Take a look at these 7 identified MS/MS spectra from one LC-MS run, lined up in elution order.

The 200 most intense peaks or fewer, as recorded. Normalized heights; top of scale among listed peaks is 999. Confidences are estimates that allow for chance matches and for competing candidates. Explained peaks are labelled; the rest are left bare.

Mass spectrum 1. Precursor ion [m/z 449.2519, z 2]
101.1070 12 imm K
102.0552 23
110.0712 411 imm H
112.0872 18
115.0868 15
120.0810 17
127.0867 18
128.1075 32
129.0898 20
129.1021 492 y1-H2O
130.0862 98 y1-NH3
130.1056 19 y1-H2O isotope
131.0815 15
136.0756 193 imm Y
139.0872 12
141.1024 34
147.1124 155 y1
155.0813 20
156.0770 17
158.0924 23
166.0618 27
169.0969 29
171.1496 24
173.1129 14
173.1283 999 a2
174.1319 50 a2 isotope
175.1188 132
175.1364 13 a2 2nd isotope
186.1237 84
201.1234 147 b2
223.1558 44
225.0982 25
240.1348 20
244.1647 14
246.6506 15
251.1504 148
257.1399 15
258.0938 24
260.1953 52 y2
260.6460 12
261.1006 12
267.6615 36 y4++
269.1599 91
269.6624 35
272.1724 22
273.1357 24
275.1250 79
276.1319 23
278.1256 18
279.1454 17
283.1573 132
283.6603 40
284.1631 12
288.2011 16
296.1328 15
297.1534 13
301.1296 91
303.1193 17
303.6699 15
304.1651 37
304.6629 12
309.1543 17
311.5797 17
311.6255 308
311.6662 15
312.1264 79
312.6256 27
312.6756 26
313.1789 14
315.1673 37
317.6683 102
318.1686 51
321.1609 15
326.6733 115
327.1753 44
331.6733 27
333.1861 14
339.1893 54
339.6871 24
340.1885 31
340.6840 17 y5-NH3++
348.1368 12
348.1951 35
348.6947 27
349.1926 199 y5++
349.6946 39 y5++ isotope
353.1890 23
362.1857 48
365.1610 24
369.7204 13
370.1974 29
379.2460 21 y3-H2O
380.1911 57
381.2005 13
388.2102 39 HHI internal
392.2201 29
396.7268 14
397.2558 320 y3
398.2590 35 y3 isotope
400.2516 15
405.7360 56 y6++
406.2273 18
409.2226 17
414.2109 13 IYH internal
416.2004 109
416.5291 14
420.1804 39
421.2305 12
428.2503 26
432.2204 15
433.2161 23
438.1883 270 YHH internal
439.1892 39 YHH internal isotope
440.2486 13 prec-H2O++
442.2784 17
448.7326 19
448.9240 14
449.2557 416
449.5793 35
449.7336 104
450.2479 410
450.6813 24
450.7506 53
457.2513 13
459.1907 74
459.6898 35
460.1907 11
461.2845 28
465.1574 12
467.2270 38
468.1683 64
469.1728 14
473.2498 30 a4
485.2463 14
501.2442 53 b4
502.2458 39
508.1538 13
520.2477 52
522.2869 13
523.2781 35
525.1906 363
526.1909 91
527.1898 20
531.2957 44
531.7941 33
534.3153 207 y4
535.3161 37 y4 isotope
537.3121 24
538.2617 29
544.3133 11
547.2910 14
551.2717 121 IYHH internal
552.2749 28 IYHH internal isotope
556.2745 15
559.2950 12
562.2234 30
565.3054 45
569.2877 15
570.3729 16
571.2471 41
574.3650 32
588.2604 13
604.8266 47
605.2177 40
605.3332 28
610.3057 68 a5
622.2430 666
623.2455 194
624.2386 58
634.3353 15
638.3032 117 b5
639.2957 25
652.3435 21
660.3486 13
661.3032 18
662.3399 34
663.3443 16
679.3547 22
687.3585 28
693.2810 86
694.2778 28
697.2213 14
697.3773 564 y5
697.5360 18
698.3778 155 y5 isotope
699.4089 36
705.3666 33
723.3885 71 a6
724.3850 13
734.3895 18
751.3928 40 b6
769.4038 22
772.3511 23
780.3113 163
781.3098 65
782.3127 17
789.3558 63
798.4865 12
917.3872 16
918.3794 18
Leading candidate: SIYHHIK (high, 99%)
Looks chimeric with: GKEIHSAPGCSCR (3+, m/z 448.88): 175.1188 y1, 186.1237 b2, 278.1256 y2, 315.1673 b3, 365.1610 y3, 428.2503 b4, 468.1683 y4, 525.1906 y5, 565.3054 b5, 622.2430 y6, 652.3435 b6, 693.2810 y7, 780.3113 y8

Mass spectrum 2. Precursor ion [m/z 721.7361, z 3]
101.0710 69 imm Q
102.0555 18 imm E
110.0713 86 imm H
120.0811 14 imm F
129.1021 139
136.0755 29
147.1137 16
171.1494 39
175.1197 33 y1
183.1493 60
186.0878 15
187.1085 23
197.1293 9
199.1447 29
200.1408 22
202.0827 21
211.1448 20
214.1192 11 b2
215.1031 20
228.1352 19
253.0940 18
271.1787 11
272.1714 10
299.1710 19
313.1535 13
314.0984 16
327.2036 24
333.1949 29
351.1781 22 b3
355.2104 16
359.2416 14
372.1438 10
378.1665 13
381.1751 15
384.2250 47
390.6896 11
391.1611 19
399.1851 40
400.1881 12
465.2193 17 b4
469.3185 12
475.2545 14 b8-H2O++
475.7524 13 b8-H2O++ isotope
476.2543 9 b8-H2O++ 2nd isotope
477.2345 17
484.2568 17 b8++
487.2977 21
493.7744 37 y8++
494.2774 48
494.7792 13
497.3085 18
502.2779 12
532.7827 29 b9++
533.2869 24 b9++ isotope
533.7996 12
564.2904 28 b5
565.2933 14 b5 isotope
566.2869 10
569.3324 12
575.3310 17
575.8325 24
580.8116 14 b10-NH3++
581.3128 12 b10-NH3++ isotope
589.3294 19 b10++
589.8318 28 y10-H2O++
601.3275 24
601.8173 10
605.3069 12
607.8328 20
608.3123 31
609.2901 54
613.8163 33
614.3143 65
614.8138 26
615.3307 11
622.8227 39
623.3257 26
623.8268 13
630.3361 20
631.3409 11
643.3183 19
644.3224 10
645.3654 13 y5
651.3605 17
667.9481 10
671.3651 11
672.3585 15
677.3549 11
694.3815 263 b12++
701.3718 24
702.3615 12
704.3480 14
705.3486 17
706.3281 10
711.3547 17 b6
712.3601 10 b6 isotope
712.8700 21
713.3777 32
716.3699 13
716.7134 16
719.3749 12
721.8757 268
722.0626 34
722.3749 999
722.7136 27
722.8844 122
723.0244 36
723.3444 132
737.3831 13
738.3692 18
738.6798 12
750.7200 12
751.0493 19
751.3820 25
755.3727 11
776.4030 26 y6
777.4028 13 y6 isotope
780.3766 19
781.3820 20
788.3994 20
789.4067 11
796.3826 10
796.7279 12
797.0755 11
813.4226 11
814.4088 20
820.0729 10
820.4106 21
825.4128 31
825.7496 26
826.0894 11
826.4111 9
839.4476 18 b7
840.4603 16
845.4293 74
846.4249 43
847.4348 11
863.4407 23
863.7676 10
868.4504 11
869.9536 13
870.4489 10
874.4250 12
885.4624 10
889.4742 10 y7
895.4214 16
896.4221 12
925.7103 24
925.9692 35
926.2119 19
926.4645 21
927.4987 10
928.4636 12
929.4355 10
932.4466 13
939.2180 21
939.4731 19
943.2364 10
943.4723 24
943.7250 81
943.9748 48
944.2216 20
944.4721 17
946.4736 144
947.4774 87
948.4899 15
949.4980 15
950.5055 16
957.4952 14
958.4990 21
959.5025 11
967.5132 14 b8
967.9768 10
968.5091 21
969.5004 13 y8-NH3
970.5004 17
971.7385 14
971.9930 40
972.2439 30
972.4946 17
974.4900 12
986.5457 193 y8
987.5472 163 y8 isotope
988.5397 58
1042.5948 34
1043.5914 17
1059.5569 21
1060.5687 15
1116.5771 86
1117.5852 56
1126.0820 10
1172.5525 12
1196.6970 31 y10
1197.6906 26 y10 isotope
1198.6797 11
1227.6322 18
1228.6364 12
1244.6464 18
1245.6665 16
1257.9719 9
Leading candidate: VNHNVFKQPIPLMENVKR (high, 99%)

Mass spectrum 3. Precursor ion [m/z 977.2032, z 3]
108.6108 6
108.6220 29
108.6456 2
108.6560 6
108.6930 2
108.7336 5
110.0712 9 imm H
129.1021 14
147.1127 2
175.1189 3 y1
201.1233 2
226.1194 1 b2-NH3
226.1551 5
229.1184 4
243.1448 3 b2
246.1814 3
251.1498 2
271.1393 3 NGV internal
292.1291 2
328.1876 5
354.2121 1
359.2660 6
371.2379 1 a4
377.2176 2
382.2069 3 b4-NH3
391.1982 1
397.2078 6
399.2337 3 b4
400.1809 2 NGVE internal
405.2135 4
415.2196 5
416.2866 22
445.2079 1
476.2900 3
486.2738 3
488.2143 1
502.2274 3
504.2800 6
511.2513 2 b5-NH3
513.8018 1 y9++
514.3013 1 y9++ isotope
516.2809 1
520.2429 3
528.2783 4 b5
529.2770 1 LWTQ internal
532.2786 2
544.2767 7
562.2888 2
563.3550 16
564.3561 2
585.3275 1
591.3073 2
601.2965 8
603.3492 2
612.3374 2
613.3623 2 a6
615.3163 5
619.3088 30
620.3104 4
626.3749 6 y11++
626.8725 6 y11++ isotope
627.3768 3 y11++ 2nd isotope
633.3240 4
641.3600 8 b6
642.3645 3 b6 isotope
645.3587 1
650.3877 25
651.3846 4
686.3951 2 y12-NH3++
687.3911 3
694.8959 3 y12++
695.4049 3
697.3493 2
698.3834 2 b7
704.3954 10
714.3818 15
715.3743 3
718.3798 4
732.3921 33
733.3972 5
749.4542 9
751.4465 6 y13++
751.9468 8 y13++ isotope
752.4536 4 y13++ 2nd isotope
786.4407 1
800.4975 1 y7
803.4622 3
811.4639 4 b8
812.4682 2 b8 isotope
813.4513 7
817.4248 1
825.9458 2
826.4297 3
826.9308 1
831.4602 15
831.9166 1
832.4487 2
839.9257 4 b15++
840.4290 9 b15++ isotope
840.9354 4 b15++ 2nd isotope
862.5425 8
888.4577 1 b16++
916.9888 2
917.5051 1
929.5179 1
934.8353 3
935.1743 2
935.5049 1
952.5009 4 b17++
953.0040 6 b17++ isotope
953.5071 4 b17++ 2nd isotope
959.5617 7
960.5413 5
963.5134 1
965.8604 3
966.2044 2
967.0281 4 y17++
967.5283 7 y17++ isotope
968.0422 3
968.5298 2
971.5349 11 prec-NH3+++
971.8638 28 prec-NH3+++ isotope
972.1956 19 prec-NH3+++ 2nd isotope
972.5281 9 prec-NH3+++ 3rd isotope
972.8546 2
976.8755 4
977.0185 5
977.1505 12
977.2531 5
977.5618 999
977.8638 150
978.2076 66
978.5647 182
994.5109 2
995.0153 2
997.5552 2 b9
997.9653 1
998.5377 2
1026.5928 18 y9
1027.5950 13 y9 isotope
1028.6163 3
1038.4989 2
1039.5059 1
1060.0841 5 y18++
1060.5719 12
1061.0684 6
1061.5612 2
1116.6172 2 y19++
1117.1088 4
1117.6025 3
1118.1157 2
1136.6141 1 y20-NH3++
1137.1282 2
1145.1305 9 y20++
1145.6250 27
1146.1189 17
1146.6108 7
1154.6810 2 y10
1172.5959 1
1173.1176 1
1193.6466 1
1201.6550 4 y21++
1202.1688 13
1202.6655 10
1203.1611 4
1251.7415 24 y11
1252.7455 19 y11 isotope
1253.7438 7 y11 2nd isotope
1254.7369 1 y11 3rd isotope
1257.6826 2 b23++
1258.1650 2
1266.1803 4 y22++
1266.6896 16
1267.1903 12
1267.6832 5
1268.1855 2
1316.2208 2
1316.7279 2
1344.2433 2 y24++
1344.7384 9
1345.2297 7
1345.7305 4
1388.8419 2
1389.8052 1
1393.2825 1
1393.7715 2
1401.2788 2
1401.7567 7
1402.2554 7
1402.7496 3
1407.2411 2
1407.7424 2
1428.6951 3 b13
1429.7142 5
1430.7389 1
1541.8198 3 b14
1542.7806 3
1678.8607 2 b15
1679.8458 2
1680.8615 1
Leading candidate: KNGVEIGLWTQSDLHPKPEISALLQR (high, 99%)

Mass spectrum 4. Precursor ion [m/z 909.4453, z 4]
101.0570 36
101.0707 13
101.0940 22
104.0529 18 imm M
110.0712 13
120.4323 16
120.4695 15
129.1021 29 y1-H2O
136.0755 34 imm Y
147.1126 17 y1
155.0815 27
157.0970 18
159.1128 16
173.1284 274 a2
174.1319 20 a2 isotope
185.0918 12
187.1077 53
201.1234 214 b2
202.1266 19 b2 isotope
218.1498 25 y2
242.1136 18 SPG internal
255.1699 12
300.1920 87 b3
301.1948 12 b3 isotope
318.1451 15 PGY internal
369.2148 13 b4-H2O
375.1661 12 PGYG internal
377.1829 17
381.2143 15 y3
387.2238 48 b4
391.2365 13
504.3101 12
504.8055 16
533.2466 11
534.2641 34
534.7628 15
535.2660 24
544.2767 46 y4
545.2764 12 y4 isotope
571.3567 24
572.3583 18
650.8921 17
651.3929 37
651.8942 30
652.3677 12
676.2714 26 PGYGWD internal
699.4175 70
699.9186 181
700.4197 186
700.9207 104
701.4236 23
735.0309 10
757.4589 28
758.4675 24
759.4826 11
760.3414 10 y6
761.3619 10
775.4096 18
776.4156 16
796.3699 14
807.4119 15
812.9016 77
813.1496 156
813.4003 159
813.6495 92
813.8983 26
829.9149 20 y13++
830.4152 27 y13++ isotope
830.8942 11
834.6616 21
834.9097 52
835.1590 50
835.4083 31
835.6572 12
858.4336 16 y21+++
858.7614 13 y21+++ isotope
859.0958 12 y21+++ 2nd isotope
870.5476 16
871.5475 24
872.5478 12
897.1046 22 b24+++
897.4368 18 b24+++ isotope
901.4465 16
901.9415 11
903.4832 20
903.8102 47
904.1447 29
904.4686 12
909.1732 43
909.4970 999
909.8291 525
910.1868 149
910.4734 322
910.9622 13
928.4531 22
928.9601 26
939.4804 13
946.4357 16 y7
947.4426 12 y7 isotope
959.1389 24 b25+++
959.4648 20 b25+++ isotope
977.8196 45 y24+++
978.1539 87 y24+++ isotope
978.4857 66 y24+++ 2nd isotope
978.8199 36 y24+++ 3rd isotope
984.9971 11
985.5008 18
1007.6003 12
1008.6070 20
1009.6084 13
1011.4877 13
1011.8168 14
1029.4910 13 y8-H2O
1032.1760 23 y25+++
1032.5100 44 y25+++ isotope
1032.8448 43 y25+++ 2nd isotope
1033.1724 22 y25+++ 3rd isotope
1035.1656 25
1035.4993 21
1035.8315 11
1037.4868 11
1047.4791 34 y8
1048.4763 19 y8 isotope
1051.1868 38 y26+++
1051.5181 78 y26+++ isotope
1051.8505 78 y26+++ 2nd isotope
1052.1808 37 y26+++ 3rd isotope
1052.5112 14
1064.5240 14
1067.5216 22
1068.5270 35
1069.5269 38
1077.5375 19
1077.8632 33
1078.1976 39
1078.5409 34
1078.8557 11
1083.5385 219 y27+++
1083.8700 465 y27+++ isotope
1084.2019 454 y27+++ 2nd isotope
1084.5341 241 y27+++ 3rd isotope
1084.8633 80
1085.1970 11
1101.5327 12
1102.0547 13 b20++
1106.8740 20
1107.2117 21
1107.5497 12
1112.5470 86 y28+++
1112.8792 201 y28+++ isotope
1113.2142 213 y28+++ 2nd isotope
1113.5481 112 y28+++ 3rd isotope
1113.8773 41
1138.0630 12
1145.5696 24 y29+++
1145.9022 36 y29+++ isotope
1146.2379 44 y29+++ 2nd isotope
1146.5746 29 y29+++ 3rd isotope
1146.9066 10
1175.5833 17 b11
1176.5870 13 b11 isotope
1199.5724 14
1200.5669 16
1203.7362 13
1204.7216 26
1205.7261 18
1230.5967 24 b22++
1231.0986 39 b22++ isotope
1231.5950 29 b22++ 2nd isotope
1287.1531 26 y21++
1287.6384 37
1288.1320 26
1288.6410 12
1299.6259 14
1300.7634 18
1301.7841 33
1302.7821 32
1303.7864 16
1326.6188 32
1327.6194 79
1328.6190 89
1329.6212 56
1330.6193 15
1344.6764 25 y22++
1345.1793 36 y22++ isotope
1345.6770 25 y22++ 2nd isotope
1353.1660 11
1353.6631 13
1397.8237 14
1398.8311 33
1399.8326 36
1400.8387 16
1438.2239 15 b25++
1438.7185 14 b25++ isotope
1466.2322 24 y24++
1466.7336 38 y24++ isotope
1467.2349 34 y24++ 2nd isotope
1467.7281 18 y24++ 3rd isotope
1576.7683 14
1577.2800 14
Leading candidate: SIVSPGYGWDLGELNRMTPEEKKTWTDYYAK (high, 99%)
Looks chimeric with: YRVDGALYEMQPPPVHLSVPVISR (3+, m/z 908.48): 571.3567 y5, 757.4589 y7, 775.4096 b7, 870.5476 y8, 1007.6003 y9, 1067.5216 b9, 1326.6188 b11

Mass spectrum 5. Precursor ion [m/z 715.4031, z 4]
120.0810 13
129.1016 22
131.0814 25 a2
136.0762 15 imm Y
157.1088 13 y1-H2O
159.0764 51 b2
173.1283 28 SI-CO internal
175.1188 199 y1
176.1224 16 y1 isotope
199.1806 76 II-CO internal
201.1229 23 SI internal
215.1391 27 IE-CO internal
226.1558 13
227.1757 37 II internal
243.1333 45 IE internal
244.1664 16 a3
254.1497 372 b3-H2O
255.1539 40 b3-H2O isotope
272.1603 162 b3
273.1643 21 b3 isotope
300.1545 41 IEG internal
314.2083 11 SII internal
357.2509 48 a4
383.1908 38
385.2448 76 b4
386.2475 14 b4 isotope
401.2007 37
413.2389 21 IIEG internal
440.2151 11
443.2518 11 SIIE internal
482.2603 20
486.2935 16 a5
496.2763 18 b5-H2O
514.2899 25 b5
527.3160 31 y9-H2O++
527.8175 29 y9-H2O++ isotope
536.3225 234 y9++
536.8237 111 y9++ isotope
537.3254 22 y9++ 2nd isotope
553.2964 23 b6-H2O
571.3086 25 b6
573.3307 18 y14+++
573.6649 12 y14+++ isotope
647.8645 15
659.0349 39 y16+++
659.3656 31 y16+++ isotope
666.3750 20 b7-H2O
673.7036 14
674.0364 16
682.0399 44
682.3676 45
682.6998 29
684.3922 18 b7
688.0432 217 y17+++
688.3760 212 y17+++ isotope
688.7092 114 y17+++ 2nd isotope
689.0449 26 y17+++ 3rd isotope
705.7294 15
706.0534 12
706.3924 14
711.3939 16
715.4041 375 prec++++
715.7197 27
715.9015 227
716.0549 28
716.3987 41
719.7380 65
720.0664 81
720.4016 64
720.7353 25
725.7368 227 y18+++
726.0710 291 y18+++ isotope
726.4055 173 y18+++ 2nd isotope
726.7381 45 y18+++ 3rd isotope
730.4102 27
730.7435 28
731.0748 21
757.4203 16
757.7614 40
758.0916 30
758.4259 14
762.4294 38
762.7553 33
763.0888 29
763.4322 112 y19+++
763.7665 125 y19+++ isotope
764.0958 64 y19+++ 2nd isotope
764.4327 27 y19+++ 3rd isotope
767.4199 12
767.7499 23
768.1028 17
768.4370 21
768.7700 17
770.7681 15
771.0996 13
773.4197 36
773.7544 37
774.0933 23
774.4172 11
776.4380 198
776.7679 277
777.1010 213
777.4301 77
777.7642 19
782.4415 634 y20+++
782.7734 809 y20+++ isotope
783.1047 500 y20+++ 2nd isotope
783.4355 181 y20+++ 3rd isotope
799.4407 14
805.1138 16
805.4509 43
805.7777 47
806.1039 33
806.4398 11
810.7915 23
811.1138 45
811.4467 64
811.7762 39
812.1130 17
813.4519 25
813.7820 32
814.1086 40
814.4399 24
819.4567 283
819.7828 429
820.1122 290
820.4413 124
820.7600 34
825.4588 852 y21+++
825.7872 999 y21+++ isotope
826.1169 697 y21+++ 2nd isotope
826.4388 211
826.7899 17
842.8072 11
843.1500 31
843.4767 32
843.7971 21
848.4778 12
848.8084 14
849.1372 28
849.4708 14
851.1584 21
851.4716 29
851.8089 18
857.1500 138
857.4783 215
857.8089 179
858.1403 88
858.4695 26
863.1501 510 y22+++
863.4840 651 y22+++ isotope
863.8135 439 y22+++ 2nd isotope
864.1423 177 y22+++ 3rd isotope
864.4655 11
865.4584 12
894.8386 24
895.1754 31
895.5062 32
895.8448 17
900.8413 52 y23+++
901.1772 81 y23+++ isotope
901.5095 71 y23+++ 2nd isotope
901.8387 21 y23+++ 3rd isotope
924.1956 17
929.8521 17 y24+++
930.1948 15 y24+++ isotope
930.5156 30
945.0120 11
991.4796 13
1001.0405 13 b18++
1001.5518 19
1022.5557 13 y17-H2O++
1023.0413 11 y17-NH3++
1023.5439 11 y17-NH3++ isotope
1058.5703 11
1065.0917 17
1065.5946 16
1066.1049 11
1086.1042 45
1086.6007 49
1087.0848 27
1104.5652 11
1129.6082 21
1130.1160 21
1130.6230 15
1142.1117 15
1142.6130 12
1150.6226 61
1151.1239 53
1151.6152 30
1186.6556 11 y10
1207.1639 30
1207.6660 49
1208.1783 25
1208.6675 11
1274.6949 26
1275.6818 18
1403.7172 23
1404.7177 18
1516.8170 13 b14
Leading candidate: ASIIEGLISQEYIVRDGRELLATRR (high, 99%)

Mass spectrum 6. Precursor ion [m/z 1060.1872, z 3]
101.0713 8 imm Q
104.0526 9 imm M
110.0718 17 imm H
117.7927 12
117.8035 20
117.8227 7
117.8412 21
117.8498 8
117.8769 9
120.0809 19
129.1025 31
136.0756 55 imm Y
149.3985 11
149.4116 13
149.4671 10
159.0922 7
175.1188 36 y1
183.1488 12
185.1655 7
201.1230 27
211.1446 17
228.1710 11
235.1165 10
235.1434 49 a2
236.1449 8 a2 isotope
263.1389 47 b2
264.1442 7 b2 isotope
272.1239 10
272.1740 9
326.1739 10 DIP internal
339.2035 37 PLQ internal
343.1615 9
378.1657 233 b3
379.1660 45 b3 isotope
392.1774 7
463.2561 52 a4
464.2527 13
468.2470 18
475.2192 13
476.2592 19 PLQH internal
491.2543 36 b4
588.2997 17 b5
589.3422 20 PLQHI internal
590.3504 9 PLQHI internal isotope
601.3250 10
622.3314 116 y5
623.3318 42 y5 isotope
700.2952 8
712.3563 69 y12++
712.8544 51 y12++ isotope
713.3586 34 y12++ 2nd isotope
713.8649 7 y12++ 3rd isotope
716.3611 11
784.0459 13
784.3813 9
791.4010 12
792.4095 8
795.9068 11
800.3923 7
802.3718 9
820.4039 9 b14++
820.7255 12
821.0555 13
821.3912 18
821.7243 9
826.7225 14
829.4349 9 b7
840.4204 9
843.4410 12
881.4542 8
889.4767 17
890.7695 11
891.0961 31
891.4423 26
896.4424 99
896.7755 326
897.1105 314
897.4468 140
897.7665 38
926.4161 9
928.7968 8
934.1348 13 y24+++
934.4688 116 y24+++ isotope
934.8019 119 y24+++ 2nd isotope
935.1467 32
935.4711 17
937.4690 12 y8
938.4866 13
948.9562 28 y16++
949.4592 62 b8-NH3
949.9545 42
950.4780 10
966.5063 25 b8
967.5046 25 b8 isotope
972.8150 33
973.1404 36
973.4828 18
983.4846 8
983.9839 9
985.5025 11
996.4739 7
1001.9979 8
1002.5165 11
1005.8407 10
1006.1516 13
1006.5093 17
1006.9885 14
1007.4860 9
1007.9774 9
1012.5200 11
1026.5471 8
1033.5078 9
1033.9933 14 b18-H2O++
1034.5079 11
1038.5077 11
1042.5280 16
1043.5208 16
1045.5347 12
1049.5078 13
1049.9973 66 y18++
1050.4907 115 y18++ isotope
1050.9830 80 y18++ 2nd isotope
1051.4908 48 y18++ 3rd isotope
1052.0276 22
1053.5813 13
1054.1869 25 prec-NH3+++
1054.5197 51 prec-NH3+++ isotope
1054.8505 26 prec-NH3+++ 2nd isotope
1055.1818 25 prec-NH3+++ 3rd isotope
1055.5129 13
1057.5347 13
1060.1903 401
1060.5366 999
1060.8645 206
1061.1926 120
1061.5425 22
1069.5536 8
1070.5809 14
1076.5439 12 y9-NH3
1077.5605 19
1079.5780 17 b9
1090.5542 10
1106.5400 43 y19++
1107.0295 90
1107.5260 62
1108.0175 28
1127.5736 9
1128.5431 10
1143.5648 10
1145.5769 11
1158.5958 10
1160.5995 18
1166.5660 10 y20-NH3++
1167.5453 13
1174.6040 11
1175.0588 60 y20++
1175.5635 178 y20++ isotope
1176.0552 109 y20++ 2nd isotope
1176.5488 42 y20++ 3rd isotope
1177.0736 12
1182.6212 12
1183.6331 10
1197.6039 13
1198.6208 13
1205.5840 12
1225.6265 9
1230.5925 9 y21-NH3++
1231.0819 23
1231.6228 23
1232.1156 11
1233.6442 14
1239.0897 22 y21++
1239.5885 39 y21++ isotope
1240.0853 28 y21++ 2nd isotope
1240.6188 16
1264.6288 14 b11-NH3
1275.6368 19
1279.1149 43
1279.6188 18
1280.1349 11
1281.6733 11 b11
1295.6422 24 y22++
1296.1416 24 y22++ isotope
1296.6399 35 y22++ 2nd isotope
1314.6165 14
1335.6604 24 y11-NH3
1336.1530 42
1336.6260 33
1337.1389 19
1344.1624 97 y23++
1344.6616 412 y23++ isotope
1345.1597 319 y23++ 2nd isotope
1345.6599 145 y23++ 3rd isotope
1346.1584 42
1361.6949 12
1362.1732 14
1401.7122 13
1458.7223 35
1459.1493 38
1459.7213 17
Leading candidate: YVDIPLQHISDNMLDAMQRVTDGNYIR picked at isotope +1 (fairly high, 85%)

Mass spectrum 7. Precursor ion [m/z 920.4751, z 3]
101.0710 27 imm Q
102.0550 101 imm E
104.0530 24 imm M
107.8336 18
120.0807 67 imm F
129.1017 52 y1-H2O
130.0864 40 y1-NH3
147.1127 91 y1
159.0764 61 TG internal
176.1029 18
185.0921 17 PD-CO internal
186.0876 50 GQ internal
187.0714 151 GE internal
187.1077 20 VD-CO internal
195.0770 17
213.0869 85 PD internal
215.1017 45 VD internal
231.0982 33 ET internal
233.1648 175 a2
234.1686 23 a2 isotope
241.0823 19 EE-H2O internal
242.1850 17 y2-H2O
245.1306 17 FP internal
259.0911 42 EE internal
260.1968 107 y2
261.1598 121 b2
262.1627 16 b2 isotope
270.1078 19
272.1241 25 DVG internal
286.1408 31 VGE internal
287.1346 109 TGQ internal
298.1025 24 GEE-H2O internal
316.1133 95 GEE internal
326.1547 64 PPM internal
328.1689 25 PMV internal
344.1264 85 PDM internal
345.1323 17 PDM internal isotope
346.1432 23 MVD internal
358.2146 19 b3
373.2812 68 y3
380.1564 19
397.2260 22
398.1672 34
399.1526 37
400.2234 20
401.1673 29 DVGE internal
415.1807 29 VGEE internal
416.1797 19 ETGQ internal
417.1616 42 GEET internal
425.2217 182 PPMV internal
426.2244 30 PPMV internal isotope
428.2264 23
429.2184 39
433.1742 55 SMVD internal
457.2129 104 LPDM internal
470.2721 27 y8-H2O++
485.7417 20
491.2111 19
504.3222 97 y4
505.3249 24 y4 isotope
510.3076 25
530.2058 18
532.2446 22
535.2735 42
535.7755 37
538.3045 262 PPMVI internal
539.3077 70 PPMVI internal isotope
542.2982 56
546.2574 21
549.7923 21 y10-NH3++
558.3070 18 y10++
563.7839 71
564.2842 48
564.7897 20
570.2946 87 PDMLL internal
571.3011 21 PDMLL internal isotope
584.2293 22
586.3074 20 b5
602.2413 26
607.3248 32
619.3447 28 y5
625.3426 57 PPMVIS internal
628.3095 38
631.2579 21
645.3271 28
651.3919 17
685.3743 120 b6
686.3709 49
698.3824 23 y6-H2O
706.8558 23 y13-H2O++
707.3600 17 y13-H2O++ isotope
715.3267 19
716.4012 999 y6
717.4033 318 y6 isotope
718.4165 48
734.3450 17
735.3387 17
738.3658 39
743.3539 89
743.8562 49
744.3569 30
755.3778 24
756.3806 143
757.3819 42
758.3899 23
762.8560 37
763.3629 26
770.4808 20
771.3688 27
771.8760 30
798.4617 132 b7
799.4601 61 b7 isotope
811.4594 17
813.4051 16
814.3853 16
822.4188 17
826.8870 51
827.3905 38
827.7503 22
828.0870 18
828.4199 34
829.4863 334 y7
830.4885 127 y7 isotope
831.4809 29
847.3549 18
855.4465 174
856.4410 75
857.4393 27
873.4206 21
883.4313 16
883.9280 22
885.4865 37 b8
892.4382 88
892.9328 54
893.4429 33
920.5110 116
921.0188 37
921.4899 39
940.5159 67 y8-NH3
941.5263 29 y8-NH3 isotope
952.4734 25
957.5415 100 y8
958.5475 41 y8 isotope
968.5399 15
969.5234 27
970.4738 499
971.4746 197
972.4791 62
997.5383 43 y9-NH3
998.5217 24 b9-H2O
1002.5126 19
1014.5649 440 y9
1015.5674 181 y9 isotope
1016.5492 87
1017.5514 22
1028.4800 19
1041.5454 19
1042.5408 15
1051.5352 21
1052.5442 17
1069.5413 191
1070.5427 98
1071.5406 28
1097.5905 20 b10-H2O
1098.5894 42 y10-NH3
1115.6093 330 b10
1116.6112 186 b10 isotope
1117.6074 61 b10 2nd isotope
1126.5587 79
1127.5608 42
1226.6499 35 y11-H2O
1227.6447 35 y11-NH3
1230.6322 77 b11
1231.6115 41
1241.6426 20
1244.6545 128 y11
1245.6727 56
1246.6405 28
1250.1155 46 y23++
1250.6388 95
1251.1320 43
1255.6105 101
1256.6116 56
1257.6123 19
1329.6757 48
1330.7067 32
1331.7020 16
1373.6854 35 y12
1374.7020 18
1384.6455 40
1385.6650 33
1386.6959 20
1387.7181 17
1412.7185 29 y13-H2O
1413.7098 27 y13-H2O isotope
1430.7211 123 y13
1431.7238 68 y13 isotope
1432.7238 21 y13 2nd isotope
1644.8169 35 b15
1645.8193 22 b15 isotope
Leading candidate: LFPPMVISMVDVGEETGQLPDMLLK (high, 99%)

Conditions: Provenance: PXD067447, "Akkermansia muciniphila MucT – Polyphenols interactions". Organism of origin: Akkermansia muciniphila ATCC BAA-835. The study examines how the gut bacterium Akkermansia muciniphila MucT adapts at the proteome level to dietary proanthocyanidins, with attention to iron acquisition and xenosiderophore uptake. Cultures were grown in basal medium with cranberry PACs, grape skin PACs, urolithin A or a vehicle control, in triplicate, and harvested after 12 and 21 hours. Recorded for this sample: strain: MucT (ATCC BAA-835); material: cells; medium: basal medium; treatment: vehicle control; time: 12 h. Enzyme: trypsin. These are HCD spectra acquired on Orbitrap Exploris 480.